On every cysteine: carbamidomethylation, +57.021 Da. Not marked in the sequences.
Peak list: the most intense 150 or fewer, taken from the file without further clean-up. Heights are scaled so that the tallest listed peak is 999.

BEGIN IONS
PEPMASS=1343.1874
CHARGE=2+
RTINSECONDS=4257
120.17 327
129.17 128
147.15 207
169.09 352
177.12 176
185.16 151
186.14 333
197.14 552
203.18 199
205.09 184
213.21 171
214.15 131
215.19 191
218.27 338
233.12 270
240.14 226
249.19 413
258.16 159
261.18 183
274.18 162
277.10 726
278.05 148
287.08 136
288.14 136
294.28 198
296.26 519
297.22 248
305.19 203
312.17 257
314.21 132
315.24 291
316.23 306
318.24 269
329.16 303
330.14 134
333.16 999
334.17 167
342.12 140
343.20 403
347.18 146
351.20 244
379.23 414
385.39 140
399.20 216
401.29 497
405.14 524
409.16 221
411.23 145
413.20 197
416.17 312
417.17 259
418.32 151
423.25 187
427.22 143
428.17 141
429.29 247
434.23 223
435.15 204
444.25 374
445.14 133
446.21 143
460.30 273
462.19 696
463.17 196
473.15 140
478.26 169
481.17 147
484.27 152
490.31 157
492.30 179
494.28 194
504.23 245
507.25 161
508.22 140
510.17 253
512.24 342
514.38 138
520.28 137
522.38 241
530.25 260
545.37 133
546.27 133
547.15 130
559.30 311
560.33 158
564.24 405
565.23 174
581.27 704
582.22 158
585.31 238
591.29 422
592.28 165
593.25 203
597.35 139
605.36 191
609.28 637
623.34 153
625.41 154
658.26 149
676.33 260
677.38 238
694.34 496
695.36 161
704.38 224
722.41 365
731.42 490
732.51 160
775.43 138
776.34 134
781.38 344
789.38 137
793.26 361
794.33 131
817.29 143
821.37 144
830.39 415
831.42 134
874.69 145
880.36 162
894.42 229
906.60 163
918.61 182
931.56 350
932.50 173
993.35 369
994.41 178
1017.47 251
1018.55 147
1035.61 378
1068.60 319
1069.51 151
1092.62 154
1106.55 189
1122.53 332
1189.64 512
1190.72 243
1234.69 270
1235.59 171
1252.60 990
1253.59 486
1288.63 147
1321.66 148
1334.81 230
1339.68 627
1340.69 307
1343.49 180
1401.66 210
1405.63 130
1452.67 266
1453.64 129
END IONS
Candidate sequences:
- FEQGFITDPVVLSPSHTVGDVLEAK: 99%
Mods: none
Theoretical neutral mass: 2684.3697 Da
Share of listed intensity explained: 35%
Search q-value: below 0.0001
Source protein: Inosine-5'-monophosphate dehydrogenase 1 (IMPDH1, P20839)
Explained peaks: 147.15 y1, 218.27 y2, 249.19 a2, 277.10 b2, 347.18 y3, 405.14 b3, 434.23 a4, 444.25 b4-H2O, 460.30 y4, 462.19 b4, 463.17 b4 iso1, 559.30 y5, 581.27 a5, 591.29 b5-H2O, 609.28 b5, 694.34 a6, 704.38 b6-H2O, 722.41 b6, 731.42 y7, 732.51 y7 iso1, 830.39 y8, 831.42 y8 iso1, 874.69 y17++, 931.56 y9, 932.50 y9 iso1, 1017.47 b9-H2O, 1035.61 b9, 1068.60 y10, 1069.51 y10 iso1, 1106.55 a10, 1252.60 y12, 1253.59 y12 iso1, 1321.66 y13-H2O, 1339.68 y13, 1340.69 y13 iso1, 1452.67 y14, 1453.64 y14 iso1

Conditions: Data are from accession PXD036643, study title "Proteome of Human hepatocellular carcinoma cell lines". Biological source: Homo sapiens. The sample: run type: fraction series; strain: HCCLM3; material: cultured cells; health: hepatocellular carcinoma; medium: DMEM with 10% fetal bovine serum; extract: whole-cell lysate tryptic peptides, high-pH reversed-phase fractionated; fraction: 5. Digested with trypsin. The mass spectrometer used was Q Exactive HF, with HCD as the fragmentation method. Fragment m/z values are accurate only to about 0.5.